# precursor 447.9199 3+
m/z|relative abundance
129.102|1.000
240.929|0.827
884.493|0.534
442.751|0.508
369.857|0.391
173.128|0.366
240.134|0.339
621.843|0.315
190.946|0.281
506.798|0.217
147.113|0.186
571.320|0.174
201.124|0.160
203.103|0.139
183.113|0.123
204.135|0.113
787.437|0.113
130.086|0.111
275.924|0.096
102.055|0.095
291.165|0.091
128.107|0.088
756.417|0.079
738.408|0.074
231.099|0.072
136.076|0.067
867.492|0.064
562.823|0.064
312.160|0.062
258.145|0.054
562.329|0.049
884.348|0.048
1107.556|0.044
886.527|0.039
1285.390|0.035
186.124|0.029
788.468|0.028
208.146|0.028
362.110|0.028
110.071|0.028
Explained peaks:
147.113 y1
204.135 y2
291.165 y3
787.437 y8
884.493 y9
442.751 y9(2+)
506.798 y10(2+)
571.320 y11(2+)
621.843 y12(2+)
201.124 b2
129.102 y1-18
130.086 y1-17
186.124 y2-18
183.113 b2-18
312.160 b3-18
173.128 a2
203.103 internal TE-28
231.099 internal TE
240.134 internal EK-18
258.145 internal EK
102.055 immonium E
First choice: VTEKPPRATASGK
Probability: 99%
Next best: none found
Mods: none | Chemical formula: C57H100N18O19 | Calculated monoisotopic mass: 1340.7412 Da | Source protein: Zinc finger FYVE domain-containing protein 26 (ZFYVE26, Q68DK2) | Protein positions: 283-295 | Precursor neutral mass: 1340.738 Da | Residues whose order the peaks leave open: P6-A10

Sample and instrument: Derived from Homo sapiens. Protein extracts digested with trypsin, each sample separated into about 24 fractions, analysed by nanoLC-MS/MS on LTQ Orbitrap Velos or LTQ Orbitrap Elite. Digestion was done with trypsin. Fragmentation used: HCD.